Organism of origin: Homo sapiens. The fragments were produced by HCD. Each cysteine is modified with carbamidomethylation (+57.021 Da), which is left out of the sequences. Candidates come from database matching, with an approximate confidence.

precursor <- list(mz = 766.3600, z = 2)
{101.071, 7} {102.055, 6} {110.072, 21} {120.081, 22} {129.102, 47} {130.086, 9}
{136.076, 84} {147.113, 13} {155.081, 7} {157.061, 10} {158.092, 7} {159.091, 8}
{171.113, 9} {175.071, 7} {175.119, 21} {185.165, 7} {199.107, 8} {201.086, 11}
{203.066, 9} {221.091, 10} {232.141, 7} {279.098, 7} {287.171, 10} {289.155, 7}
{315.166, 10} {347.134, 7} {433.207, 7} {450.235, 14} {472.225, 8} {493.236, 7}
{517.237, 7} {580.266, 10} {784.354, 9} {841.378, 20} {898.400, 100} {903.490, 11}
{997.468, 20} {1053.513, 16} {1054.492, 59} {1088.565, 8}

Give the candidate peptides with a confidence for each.
YGSGLGVGGGFSSSSGR (0.99)

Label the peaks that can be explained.
120.081: immonium F
136.076: immonium Y
157.061: internal SS-H2O
158.092: y1-NH3
171.113: internal GL
175.071: internal SS
175.119: y1
221.091: b2
232.141: y2
315.166: internal GSGL
347.134: b4-H2O
493.236: y5
517.237: b6-H2O
580.266: y6
784.354: y8
841.378: y9
898.400: y10
997.468: y11
1054.492: y12